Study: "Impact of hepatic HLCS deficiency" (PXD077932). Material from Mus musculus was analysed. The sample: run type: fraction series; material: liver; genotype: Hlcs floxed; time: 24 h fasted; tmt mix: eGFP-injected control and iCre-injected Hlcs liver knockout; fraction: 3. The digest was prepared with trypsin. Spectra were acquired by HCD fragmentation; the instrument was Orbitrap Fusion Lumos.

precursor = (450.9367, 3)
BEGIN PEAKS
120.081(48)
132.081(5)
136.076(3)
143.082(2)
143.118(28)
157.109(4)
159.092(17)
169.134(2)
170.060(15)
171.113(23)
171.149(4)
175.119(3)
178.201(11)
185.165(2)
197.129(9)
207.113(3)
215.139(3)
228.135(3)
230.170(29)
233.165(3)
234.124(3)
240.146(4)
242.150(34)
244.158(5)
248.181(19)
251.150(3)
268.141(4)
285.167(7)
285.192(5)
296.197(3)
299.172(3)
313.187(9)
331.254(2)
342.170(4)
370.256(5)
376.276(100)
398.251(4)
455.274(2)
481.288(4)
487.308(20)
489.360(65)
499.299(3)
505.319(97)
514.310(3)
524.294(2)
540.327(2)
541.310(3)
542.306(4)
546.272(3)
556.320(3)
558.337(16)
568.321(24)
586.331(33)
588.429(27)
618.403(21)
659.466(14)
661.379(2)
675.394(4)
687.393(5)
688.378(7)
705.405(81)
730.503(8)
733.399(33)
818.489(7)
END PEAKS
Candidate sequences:
* RQLTSFIEK[TMT6plex]	0.99
Modifications: a TMT 6/10/11-plex tag on K9 | Protein: Vitamin D-binding protein (Gc, P21614) | Residues: 394-402 | Precursor neutral mass: 1349.788 Da
Fragment assignments: y1+ at 376.276 | y2+ at 505.319 | y3+ at 618.403 | b2+ at 285.167 | b3+ at 398.251 | b4+ at 499.299 | b5+ at 586.331 | b6+ at 733.399 | y2-H2O+ at 487.308 | y2-H2O++ at 244.158 | b2-NH3+ at 268.141 | b4-H2O+ at 481.288 | b5-H2O+ at 568.321 | a3+ at 370.256 | a5+ at 558.337 | a6+ at 705.405 | int LT-H2O at 197.129 | int LT at 215.139 | int QL at 242.150 | F immonium at 120.081 | cleaved tag at 230.170